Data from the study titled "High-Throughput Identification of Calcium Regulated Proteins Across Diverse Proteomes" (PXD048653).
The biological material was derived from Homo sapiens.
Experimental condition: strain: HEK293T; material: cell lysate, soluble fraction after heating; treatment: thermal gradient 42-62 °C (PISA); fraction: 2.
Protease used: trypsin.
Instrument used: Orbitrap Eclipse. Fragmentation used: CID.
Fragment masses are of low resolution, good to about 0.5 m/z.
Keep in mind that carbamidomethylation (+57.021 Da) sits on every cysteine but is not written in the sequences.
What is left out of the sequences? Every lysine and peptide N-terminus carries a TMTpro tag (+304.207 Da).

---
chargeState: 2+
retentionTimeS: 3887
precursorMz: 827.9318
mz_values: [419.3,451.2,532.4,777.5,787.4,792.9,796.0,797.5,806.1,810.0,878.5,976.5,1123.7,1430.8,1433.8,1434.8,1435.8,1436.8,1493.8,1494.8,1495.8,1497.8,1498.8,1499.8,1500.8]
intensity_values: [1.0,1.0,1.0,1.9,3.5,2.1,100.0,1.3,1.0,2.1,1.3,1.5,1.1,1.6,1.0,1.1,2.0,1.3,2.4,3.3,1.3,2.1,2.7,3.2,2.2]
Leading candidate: NLM[Oxidation]AQLQETMR
Assignment confidence: 0.90
Modified residues: oxidation on M3 | Chemical formula: C62[13C]7H120N18[15N]2O22S2 | Calculated monoisotopic mass: 1653.8503 Da | Precursor error: -0.8 ppm | Matched intensity: 2% | Bond coverage: 3 of 10 | Protein match: GTPase-activating protein and VPS9 domain-containing protein 1 (GAPVD1, Q14C86) | Order not shown by the fragments: M3-Q5, L6-R11
Matched peaks: 419.3 (b1); 532.4 (b2); 878.5 (b5)